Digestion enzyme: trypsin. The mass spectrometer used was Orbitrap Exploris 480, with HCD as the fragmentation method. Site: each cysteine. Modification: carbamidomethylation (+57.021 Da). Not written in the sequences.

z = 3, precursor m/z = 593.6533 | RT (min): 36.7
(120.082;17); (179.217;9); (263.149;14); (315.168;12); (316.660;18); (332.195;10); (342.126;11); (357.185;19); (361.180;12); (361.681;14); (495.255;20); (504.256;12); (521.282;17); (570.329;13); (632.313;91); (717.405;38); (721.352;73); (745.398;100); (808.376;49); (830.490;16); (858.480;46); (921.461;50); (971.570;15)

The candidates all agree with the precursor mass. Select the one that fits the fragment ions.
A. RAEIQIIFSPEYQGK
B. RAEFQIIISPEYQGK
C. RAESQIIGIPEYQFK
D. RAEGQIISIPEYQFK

B
The b and y ions that match come to 7 for A, 13 for B, 1 for C and 1 for D.

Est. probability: 99%
Ion assignments: 120.082 immonium F; 315.168 y3-NH3; 316.660 b5^2; 332.195 y3; 357.185 b3; 361.180 y6^2; 495.255 y4; 504.256 b4; 521.282 b9-NH3^2; 632.313 b5; 717.405 a6; 721.352 y6; 745.398 b6; 808.376 y7; 830.490 a7; 858.480 b7; 921.461 y8; 971.570 b8